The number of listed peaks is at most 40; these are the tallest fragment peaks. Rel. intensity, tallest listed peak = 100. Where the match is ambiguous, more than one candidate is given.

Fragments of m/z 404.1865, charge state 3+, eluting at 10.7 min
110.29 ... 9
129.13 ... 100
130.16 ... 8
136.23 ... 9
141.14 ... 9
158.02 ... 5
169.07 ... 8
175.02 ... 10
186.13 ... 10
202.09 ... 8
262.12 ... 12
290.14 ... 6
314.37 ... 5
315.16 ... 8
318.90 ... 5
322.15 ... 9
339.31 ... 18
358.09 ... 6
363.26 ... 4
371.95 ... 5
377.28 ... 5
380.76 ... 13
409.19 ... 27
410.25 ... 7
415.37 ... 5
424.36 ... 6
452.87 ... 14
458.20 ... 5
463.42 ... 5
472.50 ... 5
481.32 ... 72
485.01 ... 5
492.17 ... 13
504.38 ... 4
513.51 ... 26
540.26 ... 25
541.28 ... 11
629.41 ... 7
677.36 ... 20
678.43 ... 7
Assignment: GKGGSM[Oxidation]HMFSR
Confidence in the match: high
Could also be: none
PTMs: oxidation on M6; Calculated mass: 1209.5383 Da; Precursor error: -0.5 ppm; Backbone bonds with an ion: 6 of 10; Protein match: Pyruvate dehydrogenase E1 component subunit alpha (pdhA, A0AAX3W968); Protein positions: 120-130; Species: Methylorubrum extorquens; Precursor neutral mass: 1209.538 Da
Fragment annotation: {"169.07": "b2-NH3", "175.02": "y1", "186.13": "b2", "262.12": "y2", "339.31": "y5(2+)", "409.19": "y3", "410.25": "y3 M+1", "513.51": "y9(2+)", "540.26": "y4", "541.28": "y4 M+1", "677.36": "y5", "678.43": "y5 M+1"}

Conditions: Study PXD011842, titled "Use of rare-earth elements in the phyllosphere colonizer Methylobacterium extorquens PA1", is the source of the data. Organism(s): Methylorubrum extorquens PA1. Conditions of this sample: strain: PA1; material: bacterial cells; setting: in planta (Arabidopsis thaliana phyllosphere). The protein sample was treated with trypsin for digestion. Note that the data were acquired on Orbitrap Fusion with HCD fragmentation. Fragment m/z values are accurate only to about 0.5.